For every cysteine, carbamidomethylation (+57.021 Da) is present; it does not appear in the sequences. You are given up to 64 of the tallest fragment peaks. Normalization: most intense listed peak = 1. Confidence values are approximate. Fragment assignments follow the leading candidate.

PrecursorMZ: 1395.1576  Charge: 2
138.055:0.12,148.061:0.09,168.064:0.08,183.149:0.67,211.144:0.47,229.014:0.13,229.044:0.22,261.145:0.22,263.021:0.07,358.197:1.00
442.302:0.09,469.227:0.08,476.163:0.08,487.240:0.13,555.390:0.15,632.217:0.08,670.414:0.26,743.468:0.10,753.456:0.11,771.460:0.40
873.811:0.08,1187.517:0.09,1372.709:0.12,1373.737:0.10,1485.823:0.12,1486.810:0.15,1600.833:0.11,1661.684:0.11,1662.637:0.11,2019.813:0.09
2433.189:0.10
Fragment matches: 148.061 is y1, 261.145 is y2, 358.197 is y3, 487.240 is y4, 442.302 is b4, 555.390 is b5, 670.414 is b6, 771.460 is b7, 1372.709 is b13, 469.227 is y4-H2O, 753.456 is b7-H2O, 743.468 is a7, 183.149 is PI-CO internal, 211.144 is PI internal, 476.163 is CWE internal
Peptide candidates:
* KLTVIDTPGFGDQINNENCWEPIE | good, 90%
Modified residues: only the fixed ones
Theoretical neutral mass: 2788.3014 Da
Precursor mass error: -0.3 ppm
Matched intensity: 69%
Protein's organism: Homo sapiens
Observed mass: 2788.301 Da

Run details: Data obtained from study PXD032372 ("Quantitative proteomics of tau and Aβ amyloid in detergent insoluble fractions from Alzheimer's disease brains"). The origin of the sample is Homo sapiens. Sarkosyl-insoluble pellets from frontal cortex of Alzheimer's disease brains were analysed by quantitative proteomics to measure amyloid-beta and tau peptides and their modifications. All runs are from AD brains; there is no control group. The sample: material: frontal cortex; clinical group: Alzheimer's disease. The proteins had been digested by Lys-N. How were the spectra acquired? On Orbitrap Eclipse, using HCD.